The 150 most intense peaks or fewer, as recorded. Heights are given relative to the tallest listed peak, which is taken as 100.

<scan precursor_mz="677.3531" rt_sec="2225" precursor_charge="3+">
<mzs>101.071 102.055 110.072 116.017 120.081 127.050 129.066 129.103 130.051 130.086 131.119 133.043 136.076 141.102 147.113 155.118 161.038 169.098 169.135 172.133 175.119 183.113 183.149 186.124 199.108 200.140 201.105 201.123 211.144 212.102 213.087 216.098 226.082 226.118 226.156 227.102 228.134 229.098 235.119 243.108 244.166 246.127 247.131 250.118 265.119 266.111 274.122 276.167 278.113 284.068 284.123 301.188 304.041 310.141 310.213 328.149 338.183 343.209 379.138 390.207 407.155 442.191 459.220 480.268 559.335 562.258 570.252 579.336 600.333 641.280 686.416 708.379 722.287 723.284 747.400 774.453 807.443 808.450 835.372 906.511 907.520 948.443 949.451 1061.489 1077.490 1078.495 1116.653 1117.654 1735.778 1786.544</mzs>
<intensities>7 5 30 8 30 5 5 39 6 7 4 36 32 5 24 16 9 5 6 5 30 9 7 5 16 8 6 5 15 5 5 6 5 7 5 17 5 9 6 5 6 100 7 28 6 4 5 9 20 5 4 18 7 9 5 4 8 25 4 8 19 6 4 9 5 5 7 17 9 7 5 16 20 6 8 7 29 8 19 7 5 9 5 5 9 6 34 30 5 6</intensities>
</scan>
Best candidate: C(+57.02)LPETNQAPLVVEVHPAR, secure, 99%
Formula: C88H144N26O27S
Calculated mass: 2029.0415 Da
Mass error: -2.0 ppm
Backbone bonds with an ion: 9 of 17
Stretches of unproven order: C1-L2, P3-A8, P9-L10, P16-A17
Peaks accounted for: 175.119 y1, 343.209 y3, 480.268 y4, 579.336 y5, 708.379 y6, 807.443 y7, 906.511 y8, 1116.653 y10, 274.122 b2, 133.043 a1, 246.127 a2, 310.141 int(PET-H2O), 310.213 int(PLV), 328.149 int(PET), 442.191 int(PETN), 570.252 int(PETNQ), 101.071 imm(Q), 102.055 imm(E), 110.072 imm(H), 247.131 a2 13C, 808.450 y7 13C, 907.520 y8 13C, 1117.654 y10 13C

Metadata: Source organism: Homo sapiens. Proteome study of how primary human endothelial cells and fibroblasts respond to inflammatory stimulation by interleukin 1-beta, with cells fractionated into secreted, cytoplasmic and nuclear proteins. This dataset holds the secreted proteins of untreated endothelial cells, the control for the stimulated cells. Cell supernatant (secreted proteins) collected, digested for bottom-up proteomics; data-dependent LC-MS/MS on a Q Exactive Orbitrap; MaxQuant identification and label-free quantification. The sample: strain: human umbilical vein endothelial cells (HUVEC); material: cell culture supernatant; extract: secreted proteins; treatment: untreated control; method: data-dependent LC-MS/MS, Q Exactive, label-free. MS/MS fragmentation: HCD.